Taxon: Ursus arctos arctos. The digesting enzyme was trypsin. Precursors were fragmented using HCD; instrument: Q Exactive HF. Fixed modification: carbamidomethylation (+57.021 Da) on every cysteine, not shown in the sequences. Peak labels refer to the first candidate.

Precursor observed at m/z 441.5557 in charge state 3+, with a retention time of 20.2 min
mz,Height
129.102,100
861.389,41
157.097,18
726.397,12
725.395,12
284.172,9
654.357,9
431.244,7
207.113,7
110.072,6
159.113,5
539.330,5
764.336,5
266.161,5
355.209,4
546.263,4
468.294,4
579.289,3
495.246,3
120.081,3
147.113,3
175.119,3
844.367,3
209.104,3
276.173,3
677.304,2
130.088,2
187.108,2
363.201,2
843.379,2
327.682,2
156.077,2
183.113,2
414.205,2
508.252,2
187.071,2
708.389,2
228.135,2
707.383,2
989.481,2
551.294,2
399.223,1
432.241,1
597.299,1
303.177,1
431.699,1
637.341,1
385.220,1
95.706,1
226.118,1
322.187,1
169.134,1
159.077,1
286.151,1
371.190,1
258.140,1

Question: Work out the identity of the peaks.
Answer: 175.12 = y1; 303.18 = y2; 546.26 = y4; 677.30 = y5; 764.34 = y6; 861.39 = y7; 989.48 = y8; 495.25 = y8^2+; 187.11 = b2; 286.15 = y2-NH3; 414.21 = y3-NH3; 843.38 = y7-H2O; 844.37 = y7-NH3; 159.11 = a2; 363.20 = internal-SFK; 120.08 = Imm-F

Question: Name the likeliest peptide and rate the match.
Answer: VSFKPSMDQQR
Posterior probability: 99%
Other possibilities: -

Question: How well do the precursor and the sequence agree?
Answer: By calculation the m/z is 441.5556, which means an error of +0.3 ppm.